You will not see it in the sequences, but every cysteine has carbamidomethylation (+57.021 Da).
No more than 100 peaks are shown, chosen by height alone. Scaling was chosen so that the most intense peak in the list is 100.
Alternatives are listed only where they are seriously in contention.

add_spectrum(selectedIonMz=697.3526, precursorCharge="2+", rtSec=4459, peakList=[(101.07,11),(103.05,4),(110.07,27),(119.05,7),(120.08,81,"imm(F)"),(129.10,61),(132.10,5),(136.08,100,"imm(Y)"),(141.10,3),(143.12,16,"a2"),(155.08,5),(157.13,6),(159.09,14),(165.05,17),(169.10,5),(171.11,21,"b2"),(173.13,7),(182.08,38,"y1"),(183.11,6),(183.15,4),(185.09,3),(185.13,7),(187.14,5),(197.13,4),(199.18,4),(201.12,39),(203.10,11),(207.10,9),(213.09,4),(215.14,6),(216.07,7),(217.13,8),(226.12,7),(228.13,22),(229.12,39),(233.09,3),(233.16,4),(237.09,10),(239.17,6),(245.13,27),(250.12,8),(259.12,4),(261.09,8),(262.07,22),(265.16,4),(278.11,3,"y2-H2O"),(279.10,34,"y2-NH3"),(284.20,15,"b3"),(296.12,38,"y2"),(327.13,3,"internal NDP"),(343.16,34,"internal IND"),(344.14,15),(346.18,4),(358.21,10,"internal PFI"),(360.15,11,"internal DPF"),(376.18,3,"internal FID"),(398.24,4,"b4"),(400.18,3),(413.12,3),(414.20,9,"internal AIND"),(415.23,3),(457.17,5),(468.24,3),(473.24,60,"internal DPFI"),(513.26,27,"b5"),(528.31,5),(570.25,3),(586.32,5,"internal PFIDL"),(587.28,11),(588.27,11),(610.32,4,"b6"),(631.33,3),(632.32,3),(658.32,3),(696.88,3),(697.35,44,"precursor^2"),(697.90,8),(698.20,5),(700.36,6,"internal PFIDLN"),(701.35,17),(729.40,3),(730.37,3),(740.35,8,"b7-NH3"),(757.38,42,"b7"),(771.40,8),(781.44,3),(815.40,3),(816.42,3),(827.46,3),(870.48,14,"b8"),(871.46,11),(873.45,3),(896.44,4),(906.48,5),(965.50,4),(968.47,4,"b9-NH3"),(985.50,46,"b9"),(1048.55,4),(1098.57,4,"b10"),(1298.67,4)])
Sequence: VAINDPFIDLNY
Assignment confidence: 99%
Modified residues: none
Monoisotopic mass: 1392.6925 Da
Error: -1.4 ppm
Share of listed intensity explained: 52%
Bonds covered: 10 of 11
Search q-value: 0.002
Order not fixed by the main ion series: V1-A2

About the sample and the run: Organism: Mus musculus. Keep in mind that nobody digested this sample with a protease before measuring it. The measurements were made on Q Exactive.